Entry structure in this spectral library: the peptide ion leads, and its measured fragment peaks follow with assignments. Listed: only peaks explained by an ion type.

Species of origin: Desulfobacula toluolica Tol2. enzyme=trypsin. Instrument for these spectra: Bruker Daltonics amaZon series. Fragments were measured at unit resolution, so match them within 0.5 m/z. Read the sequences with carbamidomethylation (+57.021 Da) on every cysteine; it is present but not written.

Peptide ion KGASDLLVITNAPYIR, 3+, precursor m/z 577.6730
274.49 14 y4 2+
417.69 16 y7 2+
449.15 17 b9 2+
451.24 3 y3
474.12 26 y8 2+
499.74 53 b10 2+
548.30 100 y4
556.55 31 b11 2+
572.19 76 b6
580.26 3 y10 2+
592.28 95 b12 2+
619.29 45 y5
685.41 16 b7
733.38 36 y6
770.39 10 b15-NH3 2+ or b15-H2O 2+
778.97 41 b15 2+
784.42 29 b8
834.47 13 y7
897.50 16 b9
Conf.: 0.99